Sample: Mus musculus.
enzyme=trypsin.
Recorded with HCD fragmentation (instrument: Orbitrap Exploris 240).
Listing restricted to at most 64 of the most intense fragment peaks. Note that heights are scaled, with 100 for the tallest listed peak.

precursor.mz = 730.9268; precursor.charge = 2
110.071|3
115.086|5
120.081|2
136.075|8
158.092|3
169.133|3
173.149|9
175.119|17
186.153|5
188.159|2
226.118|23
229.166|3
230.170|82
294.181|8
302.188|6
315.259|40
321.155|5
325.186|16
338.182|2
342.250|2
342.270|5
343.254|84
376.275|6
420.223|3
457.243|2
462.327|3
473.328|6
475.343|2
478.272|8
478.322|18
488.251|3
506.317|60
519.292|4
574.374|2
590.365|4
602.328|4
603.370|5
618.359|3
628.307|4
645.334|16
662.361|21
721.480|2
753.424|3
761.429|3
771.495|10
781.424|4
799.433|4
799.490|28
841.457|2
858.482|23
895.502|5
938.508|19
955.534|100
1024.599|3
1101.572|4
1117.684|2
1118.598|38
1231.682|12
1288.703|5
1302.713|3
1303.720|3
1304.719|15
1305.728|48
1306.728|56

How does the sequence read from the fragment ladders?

The neutral mass is 1459.839 Da for the 2+ precursor at m/z 730.9268.

y ions read from the C-terminal end; the starting point is water plus a proton (19.018):
y1 175.119: +156.101 = R
y2 338.182: +163.063 = Y
y? 662.361: +324.179 = a gap (residues unknown)
y? 761.429: +99.068 = V
y? 858.482: +97.053 = P
y? 955.534: +97.052 = P
y? 1118.598: +163.064 = Y
Last y -> MH+ (whole peptide): 342.25 = L/I with the terminal +229.16

b fragments, read from the N-terminus, starting with one proton (1.007):
b1 343.254: +342.247 = L/I with the terminal +229.16
b2 506.317: +163.063 = Y
b3 603.370: +97.053 = P
b5 799.490: +196.120 = a gap that could be P + V
b7 1024.599: +225.109 = a gap that could be P + Q
From the last b ion up to MH+ less water: 418.24 = a gap (residues unknown)

Between the cleavages of b 1024.599 and y 338.182, by the precursor mass: 99.07 = V

These steps get as far as [TMT6plex]-LYPPV<225.109>VYR, leaving the gaps open. L stands for leucine or isoleucine, which have the same mass.

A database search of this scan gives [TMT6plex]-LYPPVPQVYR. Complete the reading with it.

The gap of 225.109 is PQ, calculated 225.111.
The whole peptide comes to 1459.839 Da, against 1459.839 measured.

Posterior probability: 0.99
Assignments:
955.534: y(8)
343.254: b(1)
230.170: whole tag
506.317: b(2)
315.259: a(1)
1118.598: y(9)
799.490: b(5)
226.118: int PQ
858.482: y(7)
662.361: y(5)
938.508: y(8)-17
478.322: a(2)
175.119: y(1)
325.186: int VPQ
645.334: y(5)-17
771.495: a(5)
294.181: int PPV
136.075: immonium Y
478.272: y(8)^2
321.155: y(2)-17
603.370: b(3)
1101.572: y(9)-17
519.292: int PPVPQ
488.251: int PQVY
420.223: y(3)-17
158.092: y(1)-17
618.359: int PPVPQV
1024.599: b(7)
761.429: y(6)
457.243: int YPPV
338.182: y(2)
841.457: y(7)-17